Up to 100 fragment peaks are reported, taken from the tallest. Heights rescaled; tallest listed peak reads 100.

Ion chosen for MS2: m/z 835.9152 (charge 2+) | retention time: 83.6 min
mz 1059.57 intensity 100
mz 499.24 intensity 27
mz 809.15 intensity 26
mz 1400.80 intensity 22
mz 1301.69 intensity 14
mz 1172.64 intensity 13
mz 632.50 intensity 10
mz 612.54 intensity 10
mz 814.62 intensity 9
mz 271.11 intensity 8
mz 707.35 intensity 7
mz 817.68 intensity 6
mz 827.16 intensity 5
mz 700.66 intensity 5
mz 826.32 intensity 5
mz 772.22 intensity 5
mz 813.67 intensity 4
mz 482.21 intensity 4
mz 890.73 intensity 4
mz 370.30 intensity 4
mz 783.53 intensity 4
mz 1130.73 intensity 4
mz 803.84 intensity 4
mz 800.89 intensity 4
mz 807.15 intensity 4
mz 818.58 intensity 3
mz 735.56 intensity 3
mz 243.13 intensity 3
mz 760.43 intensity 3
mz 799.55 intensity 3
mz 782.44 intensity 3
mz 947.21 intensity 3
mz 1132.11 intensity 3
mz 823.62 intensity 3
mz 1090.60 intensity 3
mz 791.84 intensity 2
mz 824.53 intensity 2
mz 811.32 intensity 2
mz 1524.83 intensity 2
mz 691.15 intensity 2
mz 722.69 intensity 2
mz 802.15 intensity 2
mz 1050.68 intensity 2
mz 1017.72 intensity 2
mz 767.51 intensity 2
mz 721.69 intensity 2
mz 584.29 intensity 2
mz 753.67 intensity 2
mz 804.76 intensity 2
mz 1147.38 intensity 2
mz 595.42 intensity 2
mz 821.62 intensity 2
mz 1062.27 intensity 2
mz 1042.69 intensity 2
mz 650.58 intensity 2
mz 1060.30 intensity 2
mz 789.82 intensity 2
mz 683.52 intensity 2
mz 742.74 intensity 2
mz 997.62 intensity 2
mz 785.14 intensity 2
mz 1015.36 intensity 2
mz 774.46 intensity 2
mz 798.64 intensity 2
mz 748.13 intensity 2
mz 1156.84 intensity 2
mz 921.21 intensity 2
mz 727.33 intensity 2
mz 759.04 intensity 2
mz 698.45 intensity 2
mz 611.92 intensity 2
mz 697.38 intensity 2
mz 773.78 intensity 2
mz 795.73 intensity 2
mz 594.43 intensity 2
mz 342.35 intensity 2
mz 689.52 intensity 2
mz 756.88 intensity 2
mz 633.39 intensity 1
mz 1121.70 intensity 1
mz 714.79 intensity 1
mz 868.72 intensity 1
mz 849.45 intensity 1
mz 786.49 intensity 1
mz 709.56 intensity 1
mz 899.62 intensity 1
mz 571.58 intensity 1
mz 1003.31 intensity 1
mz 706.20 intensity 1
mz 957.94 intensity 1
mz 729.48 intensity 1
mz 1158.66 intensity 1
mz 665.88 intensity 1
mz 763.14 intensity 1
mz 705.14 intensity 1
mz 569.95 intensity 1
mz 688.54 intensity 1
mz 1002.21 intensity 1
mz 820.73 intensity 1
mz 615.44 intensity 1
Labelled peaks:
  1059.57 y9
  1172.64 y10 +I
  1301.69 y11 +E
  1400.80 y12 +V
  271.11 b2 +[Carbamidomethyl]-NV
  370.30 b3 +V
  499.24 b4 +E
  612.54 b5 +I
  1524.83 b13
  482.21 b4-NH3
  243.13 a2
  827.16 p-H2O 2+
Peptide call: [Carbamidomethyl]-NVVEIPLNDEEQSK 0.70
Observed mass: 1669.816 Da

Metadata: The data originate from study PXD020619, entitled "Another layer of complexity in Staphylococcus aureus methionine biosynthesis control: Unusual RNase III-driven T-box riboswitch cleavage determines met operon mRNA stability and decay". The material is from Staphylococcus aureus subsp. aureus str. Newman. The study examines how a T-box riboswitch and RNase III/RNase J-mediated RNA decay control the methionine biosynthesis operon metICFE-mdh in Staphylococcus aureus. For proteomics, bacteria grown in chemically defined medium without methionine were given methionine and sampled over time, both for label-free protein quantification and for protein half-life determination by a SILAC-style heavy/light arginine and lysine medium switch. Experimental condition: strain: Newman; material: cells; medium: chemically defined medium without methionine; treatment: methionine addition after methionine deprivation; dose: 10 mM methionine; time: 60 min after methionine addition; method: Orbitrap Elite, label-free. Digestion was done with trypsin. Precursor fragmentation: CID. Fragments were measured at unit resolution, so match them within 0.5 m/z.